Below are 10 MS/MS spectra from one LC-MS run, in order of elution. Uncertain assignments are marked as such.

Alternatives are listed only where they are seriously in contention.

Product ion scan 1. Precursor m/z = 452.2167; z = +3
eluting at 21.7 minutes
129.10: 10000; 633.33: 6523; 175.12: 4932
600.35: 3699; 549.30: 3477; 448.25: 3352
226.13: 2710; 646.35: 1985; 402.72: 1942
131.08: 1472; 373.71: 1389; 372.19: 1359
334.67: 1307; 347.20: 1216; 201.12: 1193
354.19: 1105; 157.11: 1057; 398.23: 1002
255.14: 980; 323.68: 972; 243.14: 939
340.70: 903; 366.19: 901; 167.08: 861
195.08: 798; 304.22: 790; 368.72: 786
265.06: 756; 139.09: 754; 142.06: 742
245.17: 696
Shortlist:
1. TNKPST[+79.9663]PTTATR (weak)
2. TNKPS[+79.9663]TPTTATR (very weak)
3. T[+79.9663]NKPSTPTTATR (very weak)
Ion assignments (top candidate):
157.11 y1-H2O
175.12 y1
323.68 y6++
347.20 y3
448.25 y4
549.30 y5
646.35 y6

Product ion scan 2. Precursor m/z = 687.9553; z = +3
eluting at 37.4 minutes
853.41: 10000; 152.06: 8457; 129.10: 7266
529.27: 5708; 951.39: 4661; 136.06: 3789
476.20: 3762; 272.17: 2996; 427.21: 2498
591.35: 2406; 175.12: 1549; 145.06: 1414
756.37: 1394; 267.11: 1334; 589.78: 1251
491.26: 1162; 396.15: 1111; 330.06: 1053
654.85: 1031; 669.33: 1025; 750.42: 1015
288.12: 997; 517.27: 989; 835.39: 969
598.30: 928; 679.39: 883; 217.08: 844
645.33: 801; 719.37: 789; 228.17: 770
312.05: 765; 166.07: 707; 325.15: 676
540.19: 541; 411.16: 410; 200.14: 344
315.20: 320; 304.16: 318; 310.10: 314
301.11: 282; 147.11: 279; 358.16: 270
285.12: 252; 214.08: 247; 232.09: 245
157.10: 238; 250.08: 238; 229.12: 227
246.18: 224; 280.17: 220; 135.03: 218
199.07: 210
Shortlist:
1. SGSS[+79.9663]QELDVKPSAS[+79.9663]PQER (moderate)
2. SGS[+79.9663]SQELDVKPSAS[+79.9663]PQER (very weak)
Ion assignments (top candidate):
145.06 b2
175.12 y1
214.08 b3-H2O
228.17 VK internal
229.12 LD internal
232.09 b3
301.11 b4-H3PO4
304.16 y2
358.16 ELD internal
427.21 y8-H3PO4++
476.20 y8++
491.26 y9-H3PO4++
529.27 y4
589.78 y10++
654.85 y12-H3PO4++
669.33 y6-H3PO4
719.37 y13-H3PO4++
756.37 y7-H3PO4
853.41 y8-H3PO4
951.39 y8

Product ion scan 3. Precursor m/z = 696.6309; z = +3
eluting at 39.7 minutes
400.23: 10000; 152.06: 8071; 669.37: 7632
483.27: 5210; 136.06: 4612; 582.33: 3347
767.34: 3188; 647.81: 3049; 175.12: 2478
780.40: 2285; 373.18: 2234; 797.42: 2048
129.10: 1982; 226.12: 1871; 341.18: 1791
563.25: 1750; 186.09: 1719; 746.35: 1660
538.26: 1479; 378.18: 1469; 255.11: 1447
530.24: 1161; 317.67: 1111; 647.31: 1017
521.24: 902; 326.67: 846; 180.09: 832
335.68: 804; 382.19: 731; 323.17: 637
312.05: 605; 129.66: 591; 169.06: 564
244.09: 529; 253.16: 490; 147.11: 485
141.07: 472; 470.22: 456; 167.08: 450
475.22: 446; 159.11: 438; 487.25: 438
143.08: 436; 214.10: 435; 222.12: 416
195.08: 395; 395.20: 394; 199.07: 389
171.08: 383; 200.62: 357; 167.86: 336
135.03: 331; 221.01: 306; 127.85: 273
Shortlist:
1. QGSITS[+79.9663]PQANEQSVT[+79.9663]PQR (strong)
Ion assignments:
169.06 b2-NH3
175.12 y1
186.09 b2
200.62 y3++
226.12 PQ internal
244.09 NE internal
255.11 b3-H2O
400.23 y3
470.22 b5-NH3
483.27 y4-H3PO4
487.25 b5
582.33 y5-H3PO4
669.37 y6-H3PO4
767.34 y6
797.42 y7-H3PO4

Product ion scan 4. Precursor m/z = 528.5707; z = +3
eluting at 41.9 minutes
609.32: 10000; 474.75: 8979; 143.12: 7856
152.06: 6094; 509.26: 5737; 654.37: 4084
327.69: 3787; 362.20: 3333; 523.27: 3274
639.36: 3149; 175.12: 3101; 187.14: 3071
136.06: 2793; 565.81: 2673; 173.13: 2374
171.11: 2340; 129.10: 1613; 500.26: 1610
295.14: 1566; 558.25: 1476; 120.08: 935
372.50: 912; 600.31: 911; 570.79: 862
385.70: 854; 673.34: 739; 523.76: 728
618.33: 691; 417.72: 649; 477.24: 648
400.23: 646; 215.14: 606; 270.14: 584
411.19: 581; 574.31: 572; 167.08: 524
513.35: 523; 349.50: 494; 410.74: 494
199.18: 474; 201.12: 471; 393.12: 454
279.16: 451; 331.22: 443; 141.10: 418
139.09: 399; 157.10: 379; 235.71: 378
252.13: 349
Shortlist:
1. GLSLS[+79.9663]PQS[+79.9663]PPERR (very strong)
Ion assignments:
143.12 a2
171.11 b2
175.12 y1
279.16 y4++
327.69 y5++
331.22 y2
362.20 y6-H3PO4++
411.19 y6++
474.75 y8-H3PO4++
558.25 y9-H3PO4++
654.37 y5

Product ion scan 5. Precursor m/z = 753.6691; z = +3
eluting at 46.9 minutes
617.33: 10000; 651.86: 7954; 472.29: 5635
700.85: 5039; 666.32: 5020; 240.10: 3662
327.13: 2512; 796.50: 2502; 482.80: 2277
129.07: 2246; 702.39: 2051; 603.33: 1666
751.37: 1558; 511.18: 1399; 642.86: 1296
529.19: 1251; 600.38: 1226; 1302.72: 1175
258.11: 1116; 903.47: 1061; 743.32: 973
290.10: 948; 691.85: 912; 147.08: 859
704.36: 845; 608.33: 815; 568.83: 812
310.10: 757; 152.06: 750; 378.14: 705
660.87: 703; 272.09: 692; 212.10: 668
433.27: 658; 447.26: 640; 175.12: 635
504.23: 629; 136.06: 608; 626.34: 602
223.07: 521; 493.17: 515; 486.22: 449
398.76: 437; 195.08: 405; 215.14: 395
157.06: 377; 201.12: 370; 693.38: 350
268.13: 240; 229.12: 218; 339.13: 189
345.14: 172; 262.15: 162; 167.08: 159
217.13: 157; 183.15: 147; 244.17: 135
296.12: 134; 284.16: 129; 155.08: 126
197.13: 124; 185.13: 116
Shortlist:
1. EQSSDLT[+79.9663]PSGDVS[+79.9663]PVKPLSR (weak)
2. EQSSDLTPS[+79.9663]GDVS[+79.9663]PVKPLSR (weak)
Ion assignments (top candidate):
175.12 y1
240.10 b2-H2O
258.11 b2
262.15 y2
272.09 SSD-H2O internal
290.10 SSD internal
327.13 b3-H2O
345.14 b3
398.76 y7++
433.27 y8-H3PO4++
472.29 y4
482.80 y9-H3PO4++
529.19 b5-H2O
568.83 y11-H3PO4++
600.38 y5
660.87 y13-H3PO4++
700.85 y13-H2O++
743.32 b7-H3PO4
751.37 y14-H3PO4++
796.50 y7

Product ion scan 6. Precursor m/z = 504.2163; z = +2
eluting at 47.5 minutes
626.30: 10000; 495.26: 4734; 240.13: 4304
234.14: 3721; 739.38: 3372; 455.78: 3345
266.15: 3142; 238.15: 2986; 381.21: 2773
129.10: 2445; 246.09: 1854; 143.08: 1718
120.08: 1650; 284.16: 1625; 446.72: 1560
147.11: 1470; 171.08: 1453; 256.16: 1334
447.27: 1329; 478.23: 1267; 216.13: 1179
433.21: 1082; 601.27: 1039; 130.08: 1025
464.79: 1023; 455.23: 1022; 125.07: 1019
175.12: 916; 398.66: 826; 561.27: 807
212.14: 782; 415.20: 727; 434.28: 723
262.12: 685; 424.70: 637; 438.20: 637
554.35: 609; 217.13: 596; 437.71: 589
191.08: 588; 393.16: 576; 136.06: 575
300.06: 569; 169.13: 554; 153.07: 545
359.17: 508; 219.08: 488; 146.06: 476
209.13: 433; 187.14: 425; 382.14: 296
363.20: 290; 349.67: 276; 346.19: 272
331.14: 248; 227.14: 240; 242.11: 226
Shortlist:
1. S[+79.9663]TLMNFSK (weak)
2. ST[+79.9663]LMNFSK (very weak)
Ion assignments (top candidate):
120.08 imm F
129.10 y1-H2O
130.08 y1-NH3
147.11 y1
171.08 b2-H3PO4
216.13 y2-H2O
234.14 y2
246.09 MN internal
262.12 NF internal
284.16 b3-H3PO4
359.17 LMN internal
363.20 y3-H2O
381.21 y3
382.14 b3
393.16 MNF internal
415.20 b4-H3PO4
455.23 parent-H3PO4++
478.23 y4-NH3
495.26 y4
626.30 y5
739.38 y6

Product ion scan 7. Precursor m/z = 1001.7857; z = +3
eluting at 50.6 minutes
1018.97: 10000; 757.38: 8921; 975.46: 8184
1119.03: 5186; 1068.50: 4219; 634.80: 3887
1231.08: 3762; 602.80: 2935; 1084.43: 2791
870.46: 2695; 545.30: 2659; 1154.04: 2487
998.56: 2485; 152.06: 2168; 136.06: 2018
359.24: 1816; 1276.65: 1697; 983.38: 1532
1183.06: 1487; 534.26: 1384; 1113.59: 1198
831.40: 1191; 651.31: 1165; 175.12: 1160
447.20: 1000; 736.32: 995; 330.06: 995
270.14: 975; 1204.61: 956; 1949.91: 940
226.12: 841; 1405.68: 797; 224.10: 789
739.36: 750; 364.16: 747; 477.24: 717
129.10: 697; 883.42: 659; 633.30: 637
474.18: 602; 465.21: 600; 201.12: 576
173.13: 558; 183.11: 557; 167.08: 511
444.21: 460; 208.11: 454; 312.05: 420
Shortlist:
1. LSSSS[+79.9663]PGATVSPSSSDAEYDKLPDADLAR (weak)
2. LSSS[+79.9663]SPGATVSPSSSDAEYDKLPDADLAR (very weak)
3. LSS[+79.9663]SSPGATVSPSSSDAEYDKLPDADLAR (very weak)
Ion assignments (top candidate):
173.13 a2
175.12 y1
183.11 b2-H2O
201.12 b2
226.12 PGA internal
270.14 b3-H2O
359.24 y3
444.21 b5-H3PO4
474.18 PSSSD internal
545.30 y5
739.36 y7-H2O
757.38 y7
870.46 y8
883.42 y16++
975.46 y18++
998.56 y9
1018.97 y19++
1068.50 y20++
1113.59 y10
1119.03 y21++
1183.06 y23++
1276.65 y11
1405.68 y12
1949.91 y18

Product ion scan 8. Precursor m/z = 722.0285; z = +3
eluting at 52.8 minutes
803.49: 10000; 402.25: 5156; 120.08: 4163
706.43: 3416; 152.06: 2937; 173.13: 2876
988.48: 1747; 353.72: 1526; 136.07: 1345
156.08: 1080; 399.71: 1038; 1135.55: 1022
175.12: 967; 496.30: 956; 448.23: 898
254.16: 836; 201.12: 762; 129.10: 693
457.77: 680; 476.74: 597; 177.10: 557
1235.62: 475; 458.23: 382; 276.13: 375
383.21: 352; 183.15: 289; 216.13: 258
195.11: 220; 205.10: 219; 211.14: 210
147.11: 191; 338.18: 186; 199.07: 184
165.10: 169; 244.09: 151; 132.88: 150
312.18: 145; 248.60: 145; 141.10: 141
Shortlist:
1. RPVTS[+79.9663]SSFSGFQPPLLAHR (very weak)
2. RPVTSSS[+79.9663]FSGFQPPLLAHR (very weak)
3. RPVTSS[+79.9663]SFSGFQPPLLAHR (very weak)
4. RPVTSSSFS[+79.9663]GFQPPLLAHR (very weak)
Ion assignments (top candidate):
120.08 imm F
173.13 VT-CO internal
175.12 y1
177.10 GF-CO internal
183.15 PL-CO internal
195.11 PP internal
201.12 VT internal
205.10 GF internal
211.14 PL internal
254.16 b2
276.13 FQ internal
312.18 y2
353.72 y6++
383.21 y3
402.25 y7++
457.77 y8-NH3++
496.30 y4
706.43 y6
803.49 y7
988.48 b10-H3PO4
1135.55 b11-H3PO4

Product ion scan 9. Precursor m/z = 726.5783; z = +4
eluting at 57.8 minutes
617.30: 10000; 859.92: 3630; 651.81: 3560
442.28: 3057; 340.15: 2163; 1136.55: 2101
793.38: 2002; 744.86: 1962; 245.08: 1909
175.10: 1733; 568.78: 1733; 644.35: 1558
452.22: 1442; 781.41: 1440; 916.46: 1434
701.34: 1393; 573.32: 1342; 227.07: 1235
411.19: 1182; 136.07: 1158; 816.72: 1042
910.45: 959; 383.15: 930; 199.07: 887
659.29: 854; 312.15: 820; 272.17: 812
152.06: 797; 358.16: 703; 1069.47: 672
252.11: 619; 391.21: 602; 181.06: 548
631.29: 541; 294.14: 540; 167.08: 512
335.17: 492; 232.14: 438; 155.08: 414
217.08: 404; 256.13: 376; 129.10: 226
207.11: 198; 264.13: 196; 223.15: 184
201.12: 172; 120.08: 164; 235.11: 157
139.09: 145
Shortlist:
1. EDLAYMNHIMVSVS[+79.9663]PPEEHAMPIGR (very strong)
Ion assignments:
136.07 imm Y
207.11 AY-CO internal
217.08 a2
227.07 b2-H2O
232.14 y2
235.11 AY internal
245.08 b2
252.11 NH internal
340.15 b3-H2O
358.16 b3
383.15 MNH internal
391.21 y7++
411.19 b4-H2O
442.28 y4
568.78 y10++
573.32 y5
617.30 y11++
644.35 y6
651.81 y12-H3PO4++
659.29 b11++
701.34 y13-H3PO4++
744.86 y14-H3PO4++
781.41 y7
859.92 y16-H3PO4++
910.45 y8
916.46 y17-H3PO4++
1069.47 b9-H2O
1136.55 y10

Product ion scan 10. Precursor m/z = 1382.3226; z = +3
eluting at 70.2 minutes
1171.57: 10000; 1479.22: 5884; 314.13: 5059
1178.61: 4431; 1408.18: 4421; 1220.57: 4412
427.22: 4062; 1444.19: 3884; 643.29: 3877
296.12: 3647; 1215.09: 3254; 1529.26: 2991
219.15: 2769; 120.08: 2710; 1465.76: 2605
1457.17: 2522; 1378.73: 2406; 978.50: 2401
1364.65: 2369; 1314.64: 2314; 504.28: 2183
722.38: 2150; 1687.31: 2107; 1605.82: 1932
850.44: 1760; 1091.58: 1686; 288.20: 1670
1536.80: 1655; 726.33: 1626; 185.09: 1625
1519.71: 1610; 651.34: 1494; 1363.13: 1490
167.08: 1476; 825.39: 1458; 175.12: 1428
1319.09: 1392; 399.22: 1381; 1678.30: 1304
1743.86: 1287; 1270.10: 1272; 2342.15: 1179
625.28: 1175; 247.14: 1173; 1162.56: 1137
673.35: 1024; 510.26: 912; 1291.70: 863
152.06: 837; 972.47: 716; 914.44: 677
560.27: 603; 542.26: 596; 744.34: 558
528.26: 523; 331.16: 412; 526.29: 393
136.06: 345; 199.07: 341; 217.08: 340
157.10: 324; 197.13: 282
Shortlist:
1. VFPSEITDTVAASTAQSPGMNLSHS[+79.9663]ASSLSLQQAFSELR (strong)
2. VFPSEITDTVAASTAQSPGMNLS[+79.9663]HSASSLSLQQAFSELR (very weak)
Ion assignments (top candidate):
120.08 imm F
157.10 PS-CO internal
167.08 PS-H2O internal
175.12 y1
185.09 PS internal
199.07 SE-H2O internal
217.08 SE internal
219.15 a2
247.14 b2
288.20 y2
296.12 PSE-H2O internal
314.13 PSE internal
331.16 AAST internal
427.22 PSEI internal
504.28 y4
542.26 b5-H2O
560.27 b5
643.29 PSEITD internal
651.34 y5
673.35 b6
722.38 y6
850.44 y7
972.47 b9-H2O
978.50 y8
1091.58 y9
1171.57 y22-H3PO4++
1178.61 y10
1215.09 y23-H3PO4++
1220.57 y22++
1291.70 y11
1314.64 y25-H3PO4++
1378.73 y12
1444.19 y28-H3PO4++
1465.76 y13
1519.71 y29-H2O++
1529.26 y30-H3PO4++
1536.80 y14
1605.82 y15-H3PO4
2342.15 y22-H3PO4

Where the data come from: Species: Homo sapiens. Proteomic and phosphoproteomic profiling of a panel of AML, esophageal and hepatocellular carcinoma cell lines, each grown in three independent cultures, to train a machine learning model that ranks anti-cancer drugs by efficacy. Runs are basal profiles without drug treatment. Sample conditions: material: cancer cell line. The enzyme used for digestion was trypsin. The instrument in this experiment was Q Exactive Plus.